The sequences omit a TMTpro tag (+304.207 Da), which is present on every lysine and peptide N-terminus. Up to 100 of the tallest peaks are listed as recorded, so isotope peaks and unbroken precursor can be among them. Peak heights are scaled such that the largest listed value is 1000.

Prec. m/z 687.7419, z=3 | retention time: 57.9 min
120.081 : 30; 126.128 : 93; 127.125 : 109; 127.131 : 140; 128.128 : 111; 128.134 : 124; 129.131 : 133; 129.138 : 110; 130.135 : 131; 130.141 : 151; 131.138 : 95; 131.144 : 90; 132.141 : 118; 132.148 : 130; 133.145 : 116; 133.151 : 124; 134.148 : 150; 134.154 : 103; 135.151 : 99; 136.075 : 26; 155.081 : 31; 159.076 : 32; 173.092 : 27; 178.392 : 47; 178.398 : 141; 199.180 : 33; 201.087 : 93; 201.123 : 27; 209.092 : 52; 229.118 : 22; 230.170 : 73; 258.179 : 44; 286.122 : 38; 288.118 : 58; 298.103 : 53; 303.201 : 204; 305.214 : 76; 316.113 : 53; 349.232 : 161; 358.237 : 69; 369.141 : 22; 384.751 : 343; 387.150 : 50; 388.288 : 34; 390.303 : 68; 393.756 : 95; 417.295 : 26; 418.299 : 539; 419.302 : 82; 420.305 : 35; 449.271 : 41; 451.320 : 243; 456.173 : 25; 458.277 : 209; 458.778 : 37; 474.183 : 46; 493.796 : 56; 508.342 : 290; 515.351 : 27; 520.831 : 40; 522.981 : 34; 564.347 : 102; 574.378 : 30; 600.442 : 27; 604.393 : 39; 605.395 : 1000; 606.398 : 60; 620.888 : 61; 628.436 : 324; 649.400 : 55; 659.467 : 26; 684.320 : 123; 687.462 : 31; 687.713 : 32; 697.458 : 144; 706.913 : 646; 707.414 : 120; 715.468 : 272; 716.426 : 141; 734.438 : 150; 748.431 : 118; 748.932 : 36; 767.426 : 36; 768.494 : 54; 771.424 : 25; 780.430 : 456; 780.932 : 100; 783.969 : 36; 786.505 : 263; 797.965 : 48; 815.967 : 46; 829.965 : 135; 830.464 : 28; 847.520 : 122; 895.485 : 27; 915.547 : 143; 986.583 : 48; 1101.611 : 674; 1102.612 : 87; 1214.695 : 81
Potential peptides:
#1 LPLSAEADIIEPGK (99%)
Modified residues: only the fixed ones | Formula: C81[13C]14H159N17[15N]4O28 | Error: +1.2 ppm | Intensity explained: 65% | Cleavages seen: 13 of 13 | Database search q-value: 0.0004 | Protein: COPII coat assembly protein SEC16 (SEC16, P48415) | Protein positions: 412-425 | Observed mass: 2060.204 Da
Peak labels: 605.40 is y3, 1101.61 is b8, 418.30 is b1, 628.44 is b3, 508.34 is y2, 715.47 is b4, 786.51 is b5, 451.32 is y1, 303.20 is y3++, 130.14 is tag reporter, 734.44 is y4, 134.15 is tag reporter, 697.46 is b4-H2O, 915.55 is b6, 716.43 is y4-H2O, 127.13 is tag reporter, 129.13 is tag reporter, 130.14 is tag reporter, 132.15 is tag reporter, 128.13 is tag reporter, 133.15 is tag reporter, 847.52 is y5, 132.14 is tag reporter, 133.15 is tag reporter, 128.13 is tag reporter, 129.14 is tag reporter, 127.13 is tag reporter, 134.15 is tag reporter, 135.15 is tag reporter, 131.14 is tag reporter, 201.09 is internal-AE, 126.13 is tag reporter, 131.14 is tag reporter, 1102.61 is b8 isotope, 419.30 is b1 isotope, 1214.70 is b9, 305.21 is intact tag, 390.30 is a1, 606.40 is y3 isotope, 288.12 is internal-SAE, 768.49 is b5-H2O, 298.10 is internal-EAD-H2O, 316.11 is internal-EAD, 387.15 is internal-AEAD, 986.58 is b7, 420.31 is b1 2nd isotope, 159.08 is internal-SA, 155.08 is internal-PG, 600.44 is a3, 201.12 is internal-LS, 515.35 is b2, 173.09 is internal-AE-CO, 229.12 is internal-DI

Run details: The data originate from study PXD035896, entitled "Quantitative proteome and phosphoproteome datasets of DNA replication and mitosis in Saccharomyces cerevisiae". Sample organism: Saccharomyces cerevisiae. Conditions of this sample: strain: W303; material: cells; genotype: wild type; medium: YEPD (yeast extract, peptone, glucose); method: TMT isobaric labelling. The proteins had been digested by trypsin. How were the ions fragmented? By HCD.